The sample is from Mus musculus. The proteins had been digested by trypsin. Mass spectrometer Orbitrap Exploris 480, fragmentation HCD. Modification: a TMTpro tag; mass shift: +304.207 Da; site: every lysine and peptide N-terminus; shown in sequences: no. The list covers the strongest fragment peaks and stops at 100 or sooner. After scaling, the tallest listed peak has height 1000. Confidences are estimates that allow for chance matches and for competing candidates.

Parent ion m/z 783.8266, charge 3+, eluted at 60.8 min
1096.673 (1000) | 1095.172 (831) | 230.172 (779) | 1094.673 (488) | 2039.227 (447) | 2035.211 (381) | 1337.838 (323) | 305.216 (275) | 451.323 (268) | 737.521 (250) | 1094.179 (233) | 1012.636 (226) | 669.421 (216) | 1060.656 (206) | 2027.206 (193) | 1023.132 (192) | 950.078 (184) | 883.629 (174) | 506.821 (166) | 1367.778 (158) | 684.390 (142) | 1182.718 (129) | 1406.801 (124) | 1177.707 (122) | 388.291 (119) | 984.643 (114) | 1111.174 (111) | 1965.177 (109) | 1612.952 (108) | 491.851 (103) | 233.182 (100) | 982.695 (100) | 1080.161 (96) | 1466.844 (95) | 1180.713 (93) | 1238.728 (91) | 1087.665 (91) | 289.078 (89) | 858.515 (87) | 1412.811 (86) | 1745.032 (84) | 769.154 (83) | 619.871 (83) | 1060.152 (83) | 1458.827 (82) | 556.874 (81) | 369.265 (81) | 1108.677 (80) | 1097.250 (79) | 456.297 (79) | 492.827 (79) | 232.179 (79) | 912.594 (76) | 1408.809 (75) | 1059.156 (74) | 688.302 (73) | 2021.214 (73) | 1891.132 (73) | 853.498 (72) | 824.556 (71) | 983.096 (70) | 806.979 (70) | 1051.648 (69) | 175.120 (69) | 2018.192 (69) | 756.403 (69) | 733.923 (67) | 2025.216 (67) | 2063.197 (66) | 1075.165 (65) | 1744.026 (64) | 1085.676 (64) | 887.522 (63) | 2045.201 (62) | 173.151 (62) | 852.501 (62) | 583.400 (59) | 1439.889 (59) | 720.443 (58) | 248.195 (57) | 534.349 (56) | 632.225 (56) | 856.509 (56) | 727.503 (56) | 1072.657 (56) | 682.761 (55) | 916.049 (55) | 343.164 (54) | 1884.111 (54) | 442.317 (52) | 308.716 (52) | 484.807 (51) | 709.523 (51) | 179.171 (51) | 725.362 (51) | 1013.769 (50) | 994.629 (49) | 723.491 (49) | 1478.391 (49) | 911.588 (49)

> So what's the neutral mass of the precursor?
2348.458 Da, obtained as 3 × (m/z − 1.00728).

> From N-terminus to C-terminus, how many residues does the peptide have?
Length: 10 residues.

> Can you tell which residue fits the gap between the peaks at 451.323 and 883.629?
The step is 432.306; lysine (K) with a TMTpro tag has residue mass 432.302 and matches it.

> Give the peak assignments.
451.32 is y1, 883.63 is y2, 442.32 is y2^2+, 982.70 is y3, 491.85 is y3^2+, 1337.84 is y6, 669.42 is y6^2+, 1612.95 is y9, 806.98 is y9^2+, 737.52 is b1, 369.27 is b1^2+, 824.56 is b2, 911.59 is b3, 456.30 is b3^2+, 1012.64 is b4, 506.82 is b4^2+, 1238.73 is b6, 619.87 is b6^2+, 1367.78 is b7, 684.39 is b7^2+, 1466.84 is b8, 733.92 is b8^2+, 950.08 is b9^2+, 994.63 is b4-H2O, 709.52 is a1, 984.64 is a4, 887.52 is internal PEEVK, 305.22 is tag ion

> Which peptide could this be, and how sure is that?
KSSTPEEVKK
Match confidence: high, 99%

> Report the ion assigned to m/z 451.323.
At m/z 451.323 the ion is y1, which denotes the last residue (K), charge 1+.

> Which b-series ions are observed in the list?
b1, b2, b3, b4, b6, b7, b8 and b9.